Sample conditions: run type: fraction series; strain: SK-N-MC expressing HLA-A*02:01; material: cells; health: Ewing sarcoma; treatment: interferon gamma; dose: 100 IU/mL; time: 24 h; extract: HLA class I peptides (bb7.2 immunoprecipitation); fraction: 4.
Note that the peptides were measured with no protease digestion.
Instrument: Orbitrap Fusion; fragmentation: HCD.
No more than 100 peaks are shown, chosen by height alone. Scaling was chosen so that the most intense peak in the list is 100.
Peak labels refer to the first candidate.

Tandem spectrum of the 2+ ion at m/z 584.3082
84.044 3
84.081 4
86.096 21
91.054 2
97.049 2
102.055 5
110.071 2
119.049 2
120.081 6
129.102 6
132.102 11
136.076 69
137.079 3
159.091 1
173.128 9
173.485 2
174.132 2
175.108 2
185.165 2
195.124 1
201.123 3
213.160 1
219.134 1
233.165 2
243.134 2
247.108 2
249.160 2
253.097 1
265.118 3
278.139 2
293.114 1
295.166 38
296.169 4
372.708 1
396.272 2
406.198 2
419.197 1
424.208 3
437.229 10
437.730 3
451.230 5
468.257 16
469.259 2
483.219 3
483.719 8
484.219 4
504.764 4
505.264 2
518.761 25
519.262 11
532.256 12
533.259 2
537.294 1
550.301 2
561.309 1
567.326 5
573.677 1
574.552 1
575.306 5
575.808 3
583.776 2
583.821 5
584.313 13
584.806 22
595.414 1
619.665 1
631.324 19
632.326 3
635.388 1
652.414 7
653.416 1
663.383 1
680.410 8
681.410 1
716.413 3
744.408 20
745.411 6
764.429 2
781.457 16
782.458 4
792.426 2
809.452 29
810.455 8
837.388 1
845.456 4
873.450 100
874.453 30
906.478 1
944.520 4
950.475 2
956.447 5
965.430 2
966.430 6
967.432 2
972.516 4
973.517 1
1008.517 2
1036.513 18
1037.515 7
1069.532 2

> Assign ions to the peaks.
y1 +I = 132.102; y2 +Y = 295.166; y3 +E = 424.208; y4 +L = 537.294; b4 = 532.256; b5 +V = 631.324; b6 +L = 744.408; b6++ = 372.708; b7 +E = 873.450; b7++ = 437.229; b8 +Y = 1036.513; b8++ = 518.761; y3-H2O = 406.198; b4-CH4SO = 468.257; b5-CH4SO = 567.326; b6-CH4SO = 680.410; b7-CH4SO = 809.452; b8-CH4SO = 972.516; a6 = 716.413; a7 = 845.456; a8 = 1008.517; precursor-H2O++ = 575.306; internal VL-CO = 185.165; internal VL = 213.160; internal LE = 243.134; internal EY-CO = 265.118; internal EY = 293.114; internal VLEY = 505.264; imm. E-H2O = 84.044; imm. L/I = 86.096; imm. E = 102.055; imm. Y = 136.076; imm. Y iso1 = 137.079; y2 iso1 = 296.169; b7++ iso1 = 437.730; b4-CH4SO iso1 = 469.259; b8++ iso1 = 519.262; b4 iso1 = 533.259; precursor-H2O++ iso1 = 575.808; b5 iso1 = 632.326; b6-CH4SO iso1 = 681.410; b6 iso1 = 745.411; b7-CH4SO iso1 = 810.455; b7 iso1 = 874.453; b8-CH4SO iso1 = 973.517; b8 iso1 = 1037.515

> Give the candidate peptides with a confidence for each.
RM[+15.9949]LDVLEYI
Est. probability: 0.99

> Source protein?
Serine/threonine-protein kinase VRK2 (VRK2, Q86Y07), residues 149 to 157.

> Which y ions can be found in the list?
y1, y2, y3 and y4.